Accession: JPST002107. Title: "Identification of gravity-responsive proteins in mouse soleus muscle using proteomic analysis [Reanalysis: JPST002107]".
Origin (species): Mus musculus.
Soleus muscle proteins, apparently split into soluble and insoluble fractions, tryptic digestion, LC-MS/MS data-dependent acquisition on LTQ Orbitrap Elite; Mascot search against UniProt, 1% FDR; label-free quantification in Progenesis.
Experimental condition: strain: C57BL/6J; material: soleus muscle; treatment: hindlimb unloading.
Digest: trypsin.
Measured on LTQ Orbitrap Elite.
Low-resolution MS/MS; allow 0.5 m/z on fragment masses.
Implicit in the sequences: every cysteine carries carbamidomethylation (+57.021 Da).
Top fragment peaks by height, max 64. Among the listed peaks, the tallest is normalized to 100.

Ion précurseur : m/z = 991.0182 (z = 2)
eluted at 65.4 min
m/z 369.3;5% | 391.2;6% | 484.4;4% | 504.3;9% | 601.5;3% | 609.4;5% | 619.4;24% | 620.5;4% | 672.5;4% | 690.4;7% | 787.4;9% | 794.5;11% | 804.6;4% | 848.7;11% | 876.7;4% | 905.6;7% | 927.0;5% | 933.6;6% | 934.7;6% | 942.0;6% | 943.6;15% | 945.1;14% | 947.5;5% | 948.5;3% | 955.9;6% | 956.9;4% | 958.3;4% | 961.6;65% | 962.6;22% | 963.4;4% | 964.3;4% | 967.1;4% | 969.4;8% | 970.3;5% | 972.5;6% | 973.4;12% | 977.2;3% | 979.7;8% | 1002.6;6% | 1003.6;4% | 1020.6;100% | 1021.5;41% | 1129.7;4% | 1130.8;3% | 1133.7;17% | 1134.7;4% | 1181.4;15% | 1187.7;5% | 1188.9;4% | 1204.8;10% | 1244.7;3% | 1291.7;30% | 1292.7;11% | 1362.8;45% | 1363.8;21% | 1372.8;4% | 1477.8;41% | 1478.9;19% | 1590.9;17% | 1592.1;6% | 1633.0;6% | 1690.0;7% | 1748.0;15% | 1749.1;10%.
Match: YKVLN(+0.98)ASAIPEGQFIDSK
Estimated confidence: 99%
Modified residues: deamidation on N5
Molecular formula: C90H141N21O29
Precursor mass error: +0.7 ppm
Intensity explained: 80%
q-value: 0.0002
Precursor neutral mass: 1980.022 Da
Peak identities: {"391.2": "b3", "504.3": "b4", "601.5": "b5-H2O", "609.4": "y5", "619.4": "b5", "620.5": "b5 isotope", "672.5": "b6-H2O", "690.4": "b6", "794.5": "y7", "848.7": "b8", "905.6": "y8-H2O", "933.6": "a9", "943.6": "b9-H2O", "961.6": "b9", "962.6": "b9 isotope", "1002.6": "y9-H2O", "1020.6": "y9", "1021.5": "y9 isotope", "1133.7": "y10", "1134.7": "y10 isotope", "1187.7": "b11", "1188.9": "b11 isotope", "1204.8": "y11", "1244.7": "b12", "1291.7": "y12", "1292.7": "y12 isotope", "1362.8": "y13", "1363.8": "y13 isotope", "1372.8": "b13", "1477.8": "y14", "1478.9": "y14 isotope", "1590.9": "y15", "1592.1": "y15 isotope", "1633.0": "b15", "1690.0": "y16", "1748.0": "b16", "1749.1": "b16 isotope"}